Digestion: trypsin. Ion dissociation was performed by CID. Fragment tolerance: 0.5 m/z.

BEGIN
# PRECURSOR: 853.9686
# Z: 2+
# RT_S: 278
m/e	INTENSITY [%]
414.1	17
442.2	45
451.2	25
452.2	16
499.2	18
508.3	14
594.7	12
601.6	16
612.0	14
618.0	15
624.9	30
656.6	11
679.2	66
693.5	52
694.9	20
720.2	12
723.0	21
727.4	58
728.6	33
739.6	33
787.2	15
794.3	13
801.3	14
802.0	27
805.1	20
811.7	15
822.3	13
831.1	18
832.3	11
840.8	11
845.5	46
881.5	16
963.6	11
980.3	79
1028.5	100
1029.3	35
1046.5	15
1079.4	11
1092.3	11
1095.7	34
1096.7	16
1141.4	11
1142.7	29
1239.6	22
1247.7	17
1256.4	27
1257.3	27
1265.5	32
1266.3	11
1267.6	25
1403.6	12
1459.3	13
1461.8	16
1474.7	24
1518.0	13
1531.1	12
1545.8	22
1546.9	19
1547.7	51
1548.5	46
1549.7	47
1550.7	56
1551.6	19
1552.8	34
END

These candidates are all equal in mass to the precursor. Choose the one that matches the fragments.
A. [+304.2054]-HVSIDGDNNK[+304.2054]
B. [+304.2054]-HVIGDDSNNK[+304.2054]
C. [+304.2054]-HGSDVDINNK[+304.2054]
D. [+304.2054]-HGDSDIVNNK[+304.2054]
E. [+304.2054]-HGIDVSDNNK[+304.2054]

Best fit: E
Compare the matched b and y ions: 9 for A, 10 for B, 8 for C, 8 for D and 15 for E.

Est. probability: 0.99
Interpreted peaks:
1028.5,b7
980.3,y6
679.2,y3
727.4,b4
442.2,b1
1029.3,b7 M+1
1095.7,y7
1265.5,y9
1256.4,b9
451.2,y1
499.2,b2
414.1,a1
1096.7,y7 M+1
881.5,y5
612.0,b3
794.3,y4
1266.3,y9 M+1